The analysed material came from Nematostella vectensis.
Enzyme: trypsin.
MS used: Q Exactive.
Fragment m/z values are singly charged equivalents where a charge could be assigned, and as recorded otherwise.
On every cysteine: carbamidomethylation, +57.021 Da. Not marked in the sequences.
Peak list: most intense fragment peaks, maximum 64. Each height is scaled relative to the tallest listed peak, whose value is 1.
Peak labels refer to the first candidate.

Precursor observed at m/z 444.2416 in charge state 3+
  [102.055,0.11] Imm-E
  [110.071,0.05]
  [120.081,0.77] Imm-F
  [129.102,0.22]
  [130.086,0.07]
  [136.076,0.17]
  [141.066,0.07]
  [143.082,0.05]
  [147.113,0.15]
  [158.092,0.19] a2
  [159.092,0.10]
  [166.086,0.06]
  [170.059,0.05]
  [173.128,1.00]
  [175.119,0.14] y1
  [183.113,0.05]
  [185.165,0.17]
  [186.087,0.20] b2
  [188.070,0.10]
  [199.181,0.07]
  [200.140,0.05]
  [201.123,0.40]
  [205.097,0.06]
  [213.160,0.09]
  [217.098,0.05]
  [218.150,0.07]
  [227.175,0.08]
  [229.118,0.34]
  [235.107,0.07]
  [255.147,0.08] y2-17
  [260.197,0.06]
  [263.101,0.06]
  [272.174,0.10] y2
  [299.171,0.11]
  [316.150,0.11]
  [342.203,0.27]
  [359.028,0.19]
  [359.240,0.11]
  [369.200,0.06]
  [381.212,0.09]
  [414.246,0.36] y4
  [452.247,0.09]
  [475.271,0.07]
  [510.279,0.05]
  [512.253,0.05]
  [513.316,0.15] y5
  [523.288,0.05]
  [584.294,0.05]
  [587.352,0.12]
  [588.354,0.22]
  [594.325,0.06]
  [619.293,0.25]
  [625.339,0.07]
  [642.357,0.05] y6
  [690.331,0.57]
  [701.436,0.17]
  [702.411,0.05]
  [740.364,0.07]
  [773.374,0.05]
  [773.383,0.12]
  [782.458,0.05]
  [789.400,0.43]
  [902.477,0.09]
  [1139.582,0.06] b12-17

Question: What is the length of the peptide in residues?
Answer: 13 residues in total.

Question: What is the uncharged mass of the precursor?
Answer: In daltons, 1329.703, from (m/z − 1.00728) × 3.

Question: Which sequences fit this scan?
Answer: ANSVVFAEVAAPR [secure]

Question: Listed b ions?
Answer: b2.

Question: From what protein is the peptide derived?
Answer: K Homology domain-containing protein (NEMVEDRAFT_v1g211503, A7SFJ6), residues 340 to 352.